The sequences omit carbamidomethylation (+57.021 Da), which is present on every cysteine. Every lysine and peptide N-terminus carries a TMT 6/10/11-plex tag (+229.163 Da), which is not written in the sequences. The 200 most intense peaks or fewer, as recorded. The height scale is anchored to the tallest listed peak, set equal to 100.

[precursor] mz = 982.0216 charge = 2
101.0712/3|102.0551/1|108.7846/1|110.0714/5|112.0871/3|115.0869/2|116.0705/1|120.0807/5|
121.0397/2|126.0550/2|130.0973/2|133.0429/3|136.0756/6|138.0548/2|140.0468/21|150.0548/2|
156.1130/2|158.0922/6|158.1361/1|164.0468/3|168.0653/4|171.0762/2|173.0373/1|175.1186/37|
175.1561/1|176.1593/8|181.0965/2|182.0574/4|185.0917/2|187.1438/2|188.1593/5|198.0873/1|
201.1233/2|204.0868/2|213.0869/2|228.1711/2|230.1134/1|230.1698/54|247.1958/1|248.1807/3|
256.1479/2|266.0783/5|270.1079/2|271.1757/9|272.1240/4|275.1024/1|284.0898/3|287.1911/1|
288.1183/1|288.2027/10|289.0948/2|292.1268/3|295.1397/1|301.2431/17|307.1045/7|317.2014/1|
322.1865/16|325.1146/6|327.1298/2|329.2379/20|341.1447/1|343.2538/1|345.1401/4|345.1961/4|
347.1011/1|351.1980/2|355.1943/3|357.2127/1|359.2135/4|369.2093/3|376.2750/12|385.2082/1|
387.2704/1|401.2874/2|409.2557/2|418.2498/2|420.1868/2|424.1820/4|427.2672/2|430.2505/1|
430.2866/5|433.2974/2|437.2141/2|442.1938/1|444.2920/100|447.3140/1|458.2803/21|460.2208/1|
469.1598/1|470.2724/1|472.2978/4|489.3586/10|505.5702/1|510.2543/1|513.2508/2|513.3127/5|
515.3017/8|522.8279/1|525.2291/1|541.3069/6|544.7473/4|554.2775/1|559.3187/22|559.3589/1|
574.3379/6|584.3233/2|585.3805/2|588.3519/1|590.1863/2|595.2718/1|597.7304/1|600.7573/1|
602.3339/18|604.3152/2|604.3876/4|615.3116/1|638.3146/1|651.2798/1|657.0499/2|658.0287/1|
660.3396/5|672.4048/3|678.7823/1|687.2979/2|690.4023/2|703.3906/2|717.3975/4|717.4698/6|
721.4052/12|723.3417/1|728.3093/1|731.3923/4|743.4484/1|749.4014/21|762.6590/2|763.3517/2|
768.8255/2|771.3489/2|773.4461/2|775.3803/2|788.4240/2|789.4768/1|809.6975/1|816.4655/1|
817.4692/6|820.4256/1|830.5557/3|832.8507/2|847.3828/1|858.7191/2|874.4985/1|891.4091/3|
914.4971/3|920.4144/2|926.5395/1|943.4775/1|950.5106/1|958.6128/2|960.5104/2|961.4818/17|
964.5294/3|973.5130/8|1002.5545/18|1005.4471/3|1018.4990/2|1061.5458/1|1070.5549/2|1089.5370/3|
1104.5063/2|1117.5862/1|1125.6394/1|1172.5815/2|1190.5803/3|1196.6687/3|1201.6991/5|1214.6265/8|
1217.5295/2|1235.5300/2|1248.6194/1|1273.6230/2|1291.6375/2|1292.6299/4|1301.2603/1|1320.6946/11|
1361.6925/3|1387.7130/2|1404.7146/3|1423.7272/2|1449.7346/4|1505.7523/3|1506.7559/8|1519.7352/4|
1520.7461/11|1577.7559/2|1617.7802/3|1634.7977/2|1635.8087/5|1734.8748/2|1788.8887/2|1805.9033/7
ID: VEGSFPDGATTIN[+0.9840]GVLR
How sure: 0.99
Mods: deamidation on N13; Elemental formula: C83[13C]4H140N21[15N]O29; Calculated monoisotopic mass: 1962.0261 Da; Precursor error: +1.3 ppm; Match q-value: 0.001; Order not fixed by the main ion series: none
Fragment annotation:
y_1	175.1186
y_2	288.2027
y_3	387.2704
y_4	444.2920
y_5	559.3187
y_6	672.4048
y_7	773.4461
y_8	874.4985
y_10	1002.5545
y_11	1117.5862
y_12	1214.6265
y_13	1361.6925
y_15	1505.7523
y_16	1634.7977
b_1	329.2379
b_2	458.2803
b_3	515.3017
b_4	602.3339
b_5	749.4014
b_7	961.4818
b_8	1018.4990
b_9	1089.5370
b_10	1190.5803
b_11	1291.6375
b_12	1404.7146
b_13	1519.7352
y_1-NH3	158.0922
y_2-NH3	271.1757
y_4-NH3	427.2672
y_16-NH3	1617.7802
b_4-H2O	584.3233
b_5-H2O	731.3923
b_7-H2O	943.4775
b_10-H2O	1172.5815
b_11-H2O	1273.6230
a_1	301.2431
a_2	430.2866
a_4	574.3379
a_5	721.4052
a_9	1061.5458
parent-NH3++	973.5130
int. PD-CO	185.0917
int. PD	213.0869
int. GAT	230.1134
int. PDG	270.1079
int. N[+0.9840]GV	272.1240
int. GSF	292.1268
int. PDGA	341.1447
int. DGAT	345.1401
int. IN[+0.9840]GV	385.2082
int. PDGAT	442.1938
imm E	102.0551
imm R-NH3	112.0871
imm F	120.0807
tag ion	230.1698

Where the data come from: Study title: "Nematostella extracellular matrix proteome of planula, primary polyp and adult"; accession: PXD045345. Sample species: Nematostella vectensis. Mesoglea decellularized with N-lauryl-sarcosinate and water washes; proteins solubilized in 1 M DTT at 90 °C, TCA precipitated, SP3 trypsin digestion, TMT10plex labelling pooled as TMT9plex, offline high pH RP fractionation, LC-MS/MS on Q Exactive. Conditions of this sample: material: decellularized mesoglea (extracellular matrix). enzyme=trypsin. Analysis was carried out on Q Exactive.